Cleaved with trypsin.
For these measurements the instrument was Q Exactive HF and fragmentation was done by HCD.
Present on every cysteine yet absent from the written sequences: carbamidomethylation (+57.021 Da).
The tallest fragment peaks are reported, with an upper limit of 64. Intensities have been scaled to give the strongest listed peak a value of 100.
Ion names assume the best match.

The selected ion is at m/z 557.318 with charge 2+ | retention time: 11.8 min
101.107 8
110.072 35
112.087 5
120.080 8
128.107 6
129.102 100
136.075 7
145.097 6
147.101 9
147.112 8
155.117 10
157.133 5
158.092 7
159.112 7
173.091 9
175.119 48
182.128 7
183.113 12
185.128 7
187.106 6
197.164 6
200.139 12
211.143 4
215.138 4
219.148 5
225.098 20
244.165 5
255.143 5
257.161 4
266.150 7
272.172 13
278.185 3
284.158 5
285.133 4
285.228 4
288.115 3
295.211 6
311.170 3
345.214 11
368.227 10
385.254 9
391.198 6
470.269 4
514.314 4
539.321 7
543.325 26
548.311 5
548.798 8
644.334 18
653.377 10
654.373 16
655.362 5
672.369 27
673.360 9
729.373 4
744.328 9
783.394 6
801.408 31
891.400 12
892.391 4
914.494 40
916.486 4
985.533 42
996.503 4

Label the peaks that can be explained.
175.119 -> y1+ +R, 385.254 -> y3+ +PL, 543.325 -> y5+ +GT, 672.369 -> y6+ +E, 801.408 -> y7+ +E, 914.494 -> y8+ +L, 985.533 -> y9+ +A, 200.139 -> b2+ +KA, 729.373 -> b7+, 470.269 -> b9++ +PL, 158.092 -> y1-NH3+, 368.227 -> y3-NH3+, 783.394 -> y7-H2O+, 182.128 -> b2-H2O+, 183.113 -> b2-NH3+, 295.211 -> b3-H2O+, 101.107 -> a1+, 285.228 -> a3+, 548.311 -> p-H2O++, 548.798 -> p-NH3++, 157.133 -> internal AL-CO, 185.128 -> internal AL, 211.143 -> internal PL, 112.087 -> imm. R-NH3

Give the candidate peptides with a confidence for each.
KALEEGTPLR, very high, 99%

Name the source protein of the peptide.
PF6 protein (CHLRE_10g434400v5, Q9ATK5), residues 271 to 280.